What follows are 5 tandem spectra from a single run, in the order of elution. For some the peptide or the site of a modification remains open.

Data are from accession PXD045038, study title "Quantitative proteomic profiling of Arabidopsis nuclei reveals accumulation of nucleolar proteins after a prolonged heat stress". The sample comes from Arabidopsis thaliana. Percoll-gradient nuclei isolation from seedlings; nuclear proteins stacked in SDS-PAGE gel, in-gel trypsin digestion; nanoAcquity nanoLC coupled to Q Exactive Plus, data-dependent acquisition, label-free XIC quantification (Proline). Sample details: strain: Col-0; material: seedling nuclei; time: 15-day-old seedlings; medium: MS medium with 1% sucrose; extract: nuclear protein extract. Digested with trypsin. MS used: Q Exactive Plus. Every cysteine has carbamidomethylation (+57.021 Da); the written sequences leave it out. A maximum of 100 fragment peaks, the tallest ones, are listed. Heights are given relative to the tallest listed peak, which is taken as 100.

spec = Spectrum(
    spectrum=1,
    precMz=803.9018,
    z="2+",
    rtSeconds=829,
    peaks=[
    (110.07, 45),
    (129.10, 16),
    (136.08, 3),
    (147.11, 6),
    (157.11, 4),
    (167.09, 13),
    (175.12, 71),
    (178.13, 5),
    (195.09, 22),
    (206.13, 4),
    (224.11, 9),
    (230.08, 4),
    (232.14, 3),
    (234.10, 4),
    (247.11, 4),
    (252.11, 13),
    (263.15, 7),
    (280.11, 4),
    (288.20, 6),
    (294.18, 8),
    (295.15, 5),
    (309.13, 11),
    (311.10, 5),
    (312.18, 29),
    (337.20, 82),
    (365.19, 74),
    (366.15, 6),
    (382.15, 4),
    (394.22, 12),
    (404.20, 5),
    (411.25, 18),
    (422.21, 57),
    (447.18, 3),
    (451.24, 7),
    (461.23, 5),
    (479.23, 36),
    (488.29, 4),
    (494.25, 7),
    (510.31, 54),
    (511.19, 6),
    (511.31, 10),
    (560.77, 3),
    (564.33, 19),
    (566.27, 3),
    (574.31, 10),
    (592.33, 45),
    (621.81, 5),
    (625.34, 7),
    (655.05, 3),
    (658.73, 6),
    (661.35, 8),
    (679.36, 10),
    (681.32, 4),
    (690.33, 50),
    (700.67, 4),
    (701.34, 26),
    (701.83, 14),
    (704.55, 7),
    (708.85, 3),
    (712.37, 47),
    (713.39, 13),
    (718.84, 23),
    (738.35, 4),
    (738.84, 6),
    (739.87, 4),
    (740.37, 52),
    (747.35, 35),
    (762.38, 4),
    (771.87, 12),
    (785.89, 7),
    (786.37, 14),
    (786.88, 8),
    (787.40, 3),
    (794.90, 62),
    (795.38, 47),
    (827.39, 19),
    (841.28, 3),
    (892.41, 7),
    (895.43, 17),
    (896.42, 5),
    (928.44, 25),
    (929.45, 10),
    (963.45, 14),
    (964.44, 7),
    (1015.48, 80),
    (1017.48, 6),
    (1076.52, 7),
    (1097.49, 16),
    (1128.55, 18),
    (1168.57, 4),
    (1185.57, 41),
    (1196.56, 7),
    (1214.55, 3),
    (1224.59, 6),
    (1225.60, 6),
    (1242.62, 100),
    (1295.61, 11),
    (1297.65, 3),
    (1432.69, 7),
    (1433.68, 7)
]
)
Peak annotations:
175.12	y1
312.18	y2
411.25	y3
510.31	y4
625.34	y5
712.37	y6
827.39	y7
928.44	y8
1015.48	y9
1128.55	y10
1185.57	y11
1242.62	y12
621.81	y12(2+)
690.33	y13(2+)
718.84	y14(2+)
747.35	y15(2+)
365.19	b4
422.21	b5
479.23	b6
592.33	b7
679.36	b8
895.43	b10
1097.49	b12
1196.56	b13
1295.61	b14
1432.69	b15
157.11	y1-H2O
295.15	y2-NH3
394.22	y3-NH3
1168.57	y11-NH3
1224.59	y12-H2O
1225.60	y12-NH3
681.32	y13-H2O(2+)
738.35	y15-H2O(2+)
738.84	y15-NH3(2+)
404.20	b5-H2O
461.23	b6-H2O
574.31	b7-H2O
661.35	b8-H2O
762.38	b9-H2O
964.44	b11-H2O
337.20	a4
451.24	a6
564.33	a7
794.90	parent-H2O(2+)
795.38	parent-NH3(2+)
167.09	int. GH-CO
195.09	int. GH
252.11	int. GGH
309.13	int. GGHG
110.07	immonium H
Proposed sequence: IGGHGGLSTDSDVVHR
Est. probability: 99%

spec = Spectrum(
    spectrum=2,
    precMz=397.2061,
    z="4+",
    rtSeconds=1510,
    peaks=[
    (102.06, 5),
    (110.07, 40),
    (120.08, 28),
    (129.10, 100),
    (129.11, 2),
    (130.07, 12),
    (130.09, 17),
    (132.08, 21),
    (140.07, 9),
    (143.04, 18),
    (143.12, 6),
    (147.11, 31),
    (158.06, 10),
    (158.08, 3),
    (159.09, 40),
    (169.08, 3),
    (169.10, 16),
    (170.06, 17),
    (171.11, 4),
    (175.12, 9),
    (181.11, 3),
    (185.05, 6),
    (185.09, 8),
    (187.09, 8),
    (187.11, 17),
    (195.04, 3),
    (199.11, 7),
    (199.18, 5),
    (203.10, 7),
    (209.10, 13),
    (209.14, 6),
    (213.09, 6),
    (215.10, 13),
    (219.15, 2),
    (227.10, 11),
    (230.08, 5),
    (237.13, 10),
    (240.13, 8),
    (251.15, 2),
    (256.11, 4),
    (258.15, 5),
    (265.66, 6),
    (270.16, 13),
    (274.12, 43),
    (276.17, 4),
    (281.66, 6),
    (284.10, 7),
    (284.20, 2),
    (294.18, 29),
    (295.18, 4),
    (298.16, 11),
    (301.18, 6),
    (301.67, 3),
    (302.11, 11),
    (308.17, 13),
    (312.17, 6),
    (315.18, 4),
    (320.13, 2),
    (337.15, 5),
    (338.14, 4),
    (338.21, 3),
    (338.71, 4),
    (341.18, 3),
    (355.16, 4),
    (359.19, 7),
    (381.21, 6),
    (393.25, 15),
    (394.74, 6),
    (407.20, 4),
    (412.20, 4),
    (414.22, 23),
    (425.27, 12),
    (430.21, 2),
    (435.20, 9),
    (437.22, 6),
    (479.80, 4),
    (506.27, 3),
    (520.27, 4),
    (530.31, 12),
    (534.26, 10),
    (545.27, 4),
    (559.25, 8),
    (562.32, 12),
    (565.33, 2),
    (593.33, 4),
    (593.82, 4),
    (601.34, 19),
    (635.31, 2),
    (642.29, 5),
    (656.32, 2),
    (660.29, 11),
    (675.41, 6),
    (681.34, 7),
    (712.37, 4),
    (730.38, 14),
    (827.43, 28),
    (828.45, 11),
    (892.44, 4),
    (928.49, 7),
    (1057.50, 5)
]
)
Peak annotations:
147.11	y1
294.18	y2
393.25	y3
530.31	y4
265.66	y4(2+)
601.34	y5
301.18	y5(2+)
730.38	y6
827.43	y7
414.22	y7(2+)
928.49	y8
593.33	y10(2+)
215.10	b2
129.10	y1-H2O
130.09	y1-NH3
276.17	y2-H2O
712.37	y6-H2O
520.27	y9-H2O(2+)
187.11	a2
308.17	int. AHV
320.13	int. EAH-H2O
338.14	int. EAH
341.18	int. KET-H2O
359.19	int. KET
430.21	int. DWK
437.22	int. EAHV
534.26	int. PEAHV
545.27	int. WKET
559.25	int. DWKE
102.06	immonium E
110.07	immonium H
120.08	immonium F
159.09	immonium W
Proposed sequence: VDWKETPEAHVFK
Est. probability: 99%

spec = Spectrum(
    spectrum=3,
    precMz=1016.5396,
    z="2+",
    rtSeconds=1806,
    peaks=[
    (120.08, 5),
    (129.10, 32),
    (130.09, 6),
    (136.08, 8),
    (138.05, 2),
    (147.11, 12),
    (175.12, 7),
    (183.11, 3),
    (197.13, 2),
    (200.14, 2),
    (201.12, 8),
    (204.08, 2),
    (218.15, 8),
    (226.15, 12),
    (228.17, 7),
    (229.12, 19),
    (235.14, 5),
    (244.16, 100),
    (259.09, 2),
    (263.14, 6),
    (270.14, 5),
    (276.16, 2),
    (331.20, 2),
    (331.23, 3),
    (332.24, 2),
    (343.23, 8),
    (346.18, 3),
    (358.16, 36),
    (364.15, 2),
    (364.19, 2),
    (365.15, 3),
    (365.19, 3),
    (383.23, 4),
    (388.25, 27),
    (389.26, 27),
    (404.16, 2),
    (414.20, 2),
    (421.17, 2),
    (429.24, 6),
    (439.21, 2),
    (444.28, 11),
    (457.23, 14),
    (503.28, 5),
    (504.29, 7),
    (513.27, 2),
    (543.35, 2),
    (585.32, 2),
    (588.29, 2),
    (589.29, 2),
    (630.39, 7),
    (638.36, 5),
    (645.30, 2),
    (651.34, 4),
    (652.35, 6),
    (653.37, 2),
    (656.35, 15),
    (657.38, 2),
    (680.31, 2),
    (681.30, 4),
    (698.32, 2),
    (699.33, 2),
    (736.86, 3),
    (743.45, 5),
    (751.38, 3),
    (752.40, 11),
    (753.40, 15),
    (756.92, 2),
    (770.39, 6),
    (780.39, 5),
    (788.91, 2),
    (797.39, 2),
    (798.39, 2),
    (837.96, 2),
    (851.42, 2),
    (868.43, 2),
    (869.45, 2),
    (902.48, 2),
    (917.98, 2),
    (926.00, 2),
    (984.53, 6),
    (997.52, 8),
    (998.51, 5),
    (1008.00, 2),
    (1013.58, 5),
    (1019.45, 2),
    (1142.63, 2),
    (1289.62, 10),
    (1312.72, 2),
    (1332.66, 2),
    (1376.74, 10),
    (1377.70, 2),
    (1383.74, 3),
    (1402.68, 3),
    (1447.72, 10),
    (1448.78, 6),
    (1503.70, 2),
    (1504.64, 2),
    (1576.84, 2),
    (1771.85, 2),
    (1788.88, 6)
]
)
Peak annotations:
147.11	y1
244.16	y2
343.23	y3
444.28	y4
543.35	y5
630.39	y6
743.45	y7
1013.58	y10
1142.63	y11
1447.72	y14
837.96	y16(2+)
902.48	y17(2+)
229.12	b2
358.16	b3
457.23	b4
585.32	b5
656.35	b6
1019.45	b9
1289.62	b12
645.30	b12(2+)
1402.68	b13
1788.88	b17
129.10	y1-H2O
130.09	y1-NH3
226.15	y2-H2O
1383.74	y14-CH4SO
439.21	b4-H2O
638.36	b6-H2O
736.86	b14-NH3(2+)
1771.85	b17-NH3
201.12	a2
984.53	parent-CH4SO(2+)
1008.00	parent-NH3(2+)
197.13	int. VP
200.14	int. KA
228.17	int. VK
259.09	int. EE
Proposed sequence: VEEVKASM[Oxidation]ENGVLSVTVPK
Est. probability: 99%

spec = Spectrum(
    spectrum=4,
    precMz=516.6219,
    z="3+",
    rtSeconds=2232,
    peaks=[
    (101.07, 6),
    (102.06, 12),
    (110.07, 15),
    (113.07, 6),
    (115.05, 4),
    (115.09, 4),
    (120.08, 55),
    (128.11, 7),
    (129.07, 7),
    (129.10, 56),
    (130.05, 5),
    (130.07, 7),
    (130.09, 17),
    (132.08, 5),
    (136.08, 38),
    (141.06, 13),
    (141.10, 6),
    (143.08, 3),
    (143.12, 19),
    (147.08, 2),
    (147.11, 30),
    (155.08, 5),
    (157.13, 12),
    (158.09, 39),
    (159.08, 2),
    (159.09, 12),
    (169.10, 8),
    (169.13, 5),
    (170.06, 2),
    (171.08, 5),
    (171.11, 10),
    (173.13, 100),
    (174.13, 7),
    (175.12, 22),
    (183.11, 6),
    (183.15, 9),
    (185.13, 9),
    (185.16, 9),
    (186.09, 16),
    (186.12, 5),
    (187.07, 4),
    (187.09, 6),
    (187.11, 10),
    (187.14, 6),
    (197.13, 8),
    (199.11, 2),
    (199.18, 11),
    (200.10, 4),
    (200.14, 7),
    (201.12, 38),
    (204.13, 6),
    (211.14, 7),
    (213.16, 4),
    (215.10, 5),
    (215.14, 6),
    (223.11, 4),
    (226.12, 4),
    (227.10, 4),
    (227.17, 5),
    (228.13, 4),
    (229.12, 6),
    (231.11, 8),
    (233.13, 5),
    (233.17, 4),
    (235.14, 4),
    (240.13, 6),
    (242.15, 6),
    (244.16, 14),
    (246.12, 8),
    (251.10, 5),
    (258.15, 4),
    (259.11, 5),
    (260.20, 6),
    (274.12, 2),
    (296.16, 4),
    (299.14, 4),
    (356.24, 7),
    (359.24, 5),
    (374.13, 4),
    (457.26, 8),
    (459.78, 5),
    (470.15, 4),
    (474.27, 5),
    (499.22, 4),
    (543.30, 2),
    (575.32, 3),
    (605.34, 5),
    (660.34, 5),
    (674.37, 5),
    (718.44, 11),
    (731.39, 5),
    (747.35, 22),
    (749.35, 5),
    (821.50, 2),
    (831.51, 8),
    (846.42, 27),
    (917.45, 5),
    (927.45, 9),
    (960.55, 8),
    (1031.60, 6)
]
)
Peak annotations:
147.11	y1
605.34	y5
718.44	y6
831.51	y7
960.55	y8
1031.60	y9
674.37	y13(2+)
201.12	b2
129.10	y1-H2O
130.09	y1-NH3
183.11	b2-H2O
173.13	a2
244.16	a3
242.15	int. IAG
102.06	immonium E
174.13	a2 M+1
Proposed sequence: SIAGSTAEILCGLKK
Est. probability: 99%

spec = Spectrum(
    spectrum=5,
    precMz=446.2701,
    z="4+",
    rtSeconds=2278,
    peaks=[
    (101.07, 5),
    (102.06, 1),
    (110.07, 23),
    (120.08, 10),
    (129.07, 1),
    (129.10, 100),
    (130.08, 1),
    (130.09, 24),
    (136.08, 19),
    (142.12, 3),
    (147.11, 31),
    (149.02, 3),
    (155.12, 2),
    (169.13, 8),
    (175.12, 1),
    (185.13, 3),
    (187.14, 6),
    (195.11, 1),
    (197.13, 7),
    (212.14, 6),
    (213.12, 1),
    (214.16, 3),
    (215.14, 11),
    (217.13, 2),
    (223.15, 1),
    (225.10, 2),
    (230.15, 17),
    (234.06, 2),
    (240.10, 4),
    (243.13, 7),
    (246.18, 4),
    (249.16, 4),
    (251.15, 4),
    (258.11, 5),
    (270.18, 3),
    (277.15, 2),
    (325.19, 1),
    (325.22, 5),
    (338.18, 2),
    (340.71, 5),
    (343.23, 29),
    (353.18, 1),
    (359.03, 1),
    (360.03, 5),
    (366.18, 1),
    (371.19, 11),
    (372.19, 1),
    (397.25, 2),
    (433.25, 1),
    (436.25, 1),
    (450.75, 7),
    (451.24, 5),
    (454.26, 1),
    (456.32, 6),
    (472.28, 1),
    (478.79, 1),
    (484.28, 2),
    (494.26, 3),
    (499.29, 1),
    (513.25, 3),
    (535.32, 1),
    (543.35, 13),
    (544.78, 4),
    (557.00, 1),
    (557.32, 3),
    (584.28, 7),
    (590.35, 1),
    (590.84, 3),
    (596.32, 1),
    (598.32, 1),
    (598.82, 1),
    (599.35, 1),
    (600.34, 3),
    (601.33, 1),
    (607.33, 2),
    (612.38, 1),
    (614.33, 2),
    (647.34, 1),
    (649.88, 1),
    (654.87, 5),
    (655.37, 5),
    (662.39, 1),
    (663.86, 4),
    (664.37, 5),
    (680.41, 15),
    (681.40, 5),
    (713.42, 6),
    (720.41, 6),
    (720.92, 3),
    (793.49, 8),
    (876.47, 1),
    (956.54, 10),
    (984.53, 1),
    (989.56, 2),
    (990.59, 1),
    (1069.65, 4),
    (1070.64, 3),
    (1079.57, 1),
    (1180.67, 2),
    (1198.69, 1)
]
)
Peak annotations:
147.11	y1
246.18	y2
543.35	y5
680.41	y6
340.71	y6(2+)
793.49	y7
397.25	y7(2+)
956.54	y8
478.79	y8(2+)
1069.65	y9
535.32	y9(2+)
599.35	y10(2+)
557.00	y14(3+)
215.14	b2
343.23	b3
456.32	b4
713.42	b6
989.56	b8
663.86	b11(2+)
720.41	b12(2+)
129.10	y1-H2O
130.09	y1-NH3
662.39	y6-H2O
1180.67	y10-NH3
590.35	y10-H2O(2+)
590.84	y10-NH3(2+)
197.13	b2-H2O
325.22	b3-H2O
654.87	b11-H2O(2+)
655.37	b11-NH3(2+)
187.14	a2
212.14	int. TK-H2O
223.15	int. LH-CO
225.10	int. HS
230.15	int. TK
240.10	int. EQ-H2O
243.13	int. LE
249.16	int. IY-CO
251.15	int. LH
258.11	int. EQ
277.15	int. IY
338.18	int. LHS
353.18	int. LEQ-H2O
371.19	int. LEQ
472.28	int. TKLE
484.28	int. LEQI
499.29	int. KLEQ
101.07	immonium Q
102.06	immonium E
110.07	immonium H
136.08	immonium Y
664.37	b11(2+) M+1
Proposed sequence: ITKLEQIYLHSLPVK
Est. probability: 70%
Other contenders: ITKIEQIYLHSLPVK (25%)
These differ only by I and L, which have the same mass.